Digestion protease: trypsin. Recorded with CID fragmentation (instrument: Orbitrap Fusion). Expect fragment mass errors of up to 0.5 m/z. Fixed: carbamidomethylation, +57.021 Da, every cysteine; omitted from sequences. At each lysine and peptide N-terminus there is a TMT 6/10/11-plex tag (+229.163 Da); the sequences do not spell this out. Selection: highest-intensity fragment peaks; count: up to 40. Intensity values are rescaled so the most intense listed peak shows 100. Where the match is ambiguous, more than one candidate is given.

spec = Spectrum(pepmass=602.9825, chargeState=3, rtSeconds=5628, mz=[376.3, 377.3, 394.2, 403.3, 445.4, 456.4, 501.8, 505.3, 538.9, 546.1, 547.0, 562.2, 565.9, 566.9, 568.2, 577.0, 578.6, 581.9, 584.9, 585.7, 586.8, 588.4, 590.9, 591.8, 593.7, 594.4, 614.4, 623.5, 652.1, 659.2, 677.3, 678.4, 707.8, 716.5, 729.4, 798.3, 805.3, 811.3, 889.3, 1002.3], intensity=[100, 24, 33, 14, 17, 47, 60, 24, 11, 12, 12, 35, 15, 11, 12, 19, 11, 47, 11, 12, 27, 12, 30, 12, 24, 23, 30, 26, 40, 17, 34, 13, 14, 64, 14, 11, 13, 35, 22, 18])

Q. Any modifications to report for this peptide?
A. No, none.

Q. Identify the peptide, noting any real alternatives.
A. {"GDVLDCLQDGEK": 0.99}

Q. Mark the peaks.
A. 376.3 is y1+, 716.5 is b11++, 501.8 is b7++, 652.1 is b10++, 562.2 is y3+, 677.3 is y4+, 614.4 is b4+, 623.5 is b9++, 505.3 is y2+, 377.3 is y1+ isotope, 889.3 is b6+, 445.4 is b6++, 659.2 is y4-H2O+, 565.9 is b8++, 729.4 is b5+, 403.3 is y5++, 678.4 is y4+ isotope, 805.3 is y5+, 588.4 is y8-H2O++